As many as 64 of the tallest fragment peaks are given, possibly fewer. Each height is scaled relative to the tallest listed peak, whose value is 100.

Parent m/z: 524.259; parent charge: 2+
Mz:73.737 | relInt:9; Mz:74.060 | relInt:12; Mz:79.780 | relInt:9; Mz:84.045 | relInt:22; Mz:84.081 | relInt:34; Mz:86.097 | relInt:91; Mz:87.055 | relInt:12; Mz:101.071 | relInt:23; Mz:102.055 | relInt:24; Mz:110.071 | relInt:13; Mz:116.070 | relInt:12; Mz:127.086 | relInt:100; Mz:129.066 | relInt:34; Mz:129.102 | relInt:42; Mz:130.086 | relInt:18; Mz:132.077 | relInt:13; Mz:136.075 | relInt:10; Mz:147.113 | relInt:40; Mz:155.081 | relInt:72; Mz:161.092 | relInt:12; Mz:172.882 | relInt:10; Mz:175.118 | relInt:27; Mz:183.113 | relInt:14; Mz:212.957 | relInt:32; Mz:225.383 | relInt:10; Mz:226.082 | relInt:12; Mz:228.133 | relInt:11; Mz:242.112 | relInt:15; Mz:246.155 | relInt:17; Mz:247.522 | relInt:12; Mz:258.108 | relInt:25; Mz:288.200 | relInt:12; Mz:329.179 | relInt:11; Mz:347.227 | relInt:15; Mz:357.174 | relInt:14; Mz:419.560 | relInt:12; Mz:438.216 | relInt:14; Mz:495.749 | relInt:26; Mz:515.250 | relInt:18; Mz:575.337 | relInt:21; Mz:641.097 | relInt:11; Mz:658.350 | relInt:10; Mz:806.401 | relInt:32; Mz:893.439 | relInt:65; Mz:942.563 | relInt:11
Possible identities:
#1 GPSGC(+71.04)VESLK [99%]
PTMs: propionamide on C5
Monoisotopic mass: 1046.5066 Da
Explained intensity: 61%
Organism: Bos taurus
Neutral mass: 1046.503 Da
Order not shown by the fragments: G4-C5, V6-E7, S8-L9
Identified fragments: {"84.05": "immonium E-H2O", "84.08": "immonium K-NH3", "86.10": "immonium L/I", "102.06": "immonium E", "127.09": "a2", "129.10": "y1-H2O", "130.09": "y1-NH3", "147.11": "y1", "155.08": "b2", "242.11": "b3", "347.23": "y3", "438.22": "y8-H2O^2", "495.75": "y9^2", "515.25": "parent-H2O^2", "575.34": "y5", "806.40": "y7", "893.44": "y8"}

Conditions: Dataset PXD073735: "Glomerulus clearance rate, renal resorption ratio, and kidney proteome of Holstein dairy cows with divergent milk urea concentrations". Sample: Bos taurus. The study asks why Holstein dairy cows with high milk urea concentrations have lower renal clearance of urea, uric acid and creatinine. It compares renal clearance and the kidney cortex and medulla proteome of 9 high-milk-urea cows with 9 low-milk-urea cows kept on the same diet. The sample: strain: German Holstein; material: kidney cortex and medulla; medium: total mixed ration, 15% crude protein. Digest: trypsin. The spectra were recorded on Q Exactive HF.